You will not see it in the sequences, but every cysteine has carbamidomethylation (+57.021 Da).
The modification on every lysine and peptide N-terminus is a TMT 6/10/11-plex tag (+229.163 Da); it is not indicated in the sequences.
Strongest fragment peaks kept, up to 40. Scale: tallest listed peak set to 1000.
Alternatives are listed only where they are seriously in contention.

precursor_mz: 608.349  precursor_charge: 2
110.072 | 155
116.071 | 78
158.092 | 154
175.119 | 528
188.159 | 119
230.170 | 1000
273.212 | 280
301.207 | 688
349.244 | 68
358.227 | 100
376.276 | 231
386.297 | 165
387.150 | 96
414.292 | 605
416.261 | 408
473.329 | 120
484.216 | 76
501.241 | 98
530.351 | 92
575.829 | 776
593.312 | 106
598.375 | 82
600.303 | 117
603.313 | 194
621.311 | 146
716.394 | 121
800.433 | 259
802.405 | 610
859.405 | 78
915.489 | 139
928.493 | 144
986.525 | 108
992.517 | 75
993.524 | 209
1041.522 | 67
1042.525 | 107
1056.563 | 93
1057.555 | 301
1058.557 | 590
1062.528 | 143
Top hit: AIPSSDQIR
Conf.: almost certain
Mods: only the fixed ones
Elemental formula: C49[13C]4H91N14[15N]O17
Calculated mass: 1214.6822 Da
Intensity explained: 54%
Backbone bonds with an ion: 6 of 8
Protein: Protein ERGIC-53 (LMAN1, P49257)
Protein's organism: Homo sapiens
Measured neutral mass: 1214.683 Da
Specificity: one end was not made by the enzyme
Order not shown by the fragments: P3-S4, S5-D6
Assigned peaks: y1+ 175.119; y3+ 416.261; y7+ 802.405; y8+ 915.489; b1+ 301.207; b2+ 414.292; b4+ 598.375; b6+ 800.433; b7+ 928.493; y1-NH3+ 158.092; a1+ 273.212; a2+ 386.297; PSSD internal 387.150; whole tag 230.170

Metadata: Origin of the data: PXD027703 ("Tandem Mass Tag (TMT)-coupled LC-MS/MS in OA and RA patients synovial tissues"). Sample: Homo sapiens. Experimental condition: run type: fraction series; material: synovial tissue; mixed groups: rheumatoid arthritis pools and osteoarthritis pools; extract: high pH reversed-phase peptide fraction. Digestion enzyme: trypsin. Instrument: Q Exactive; fragmentation: HCD.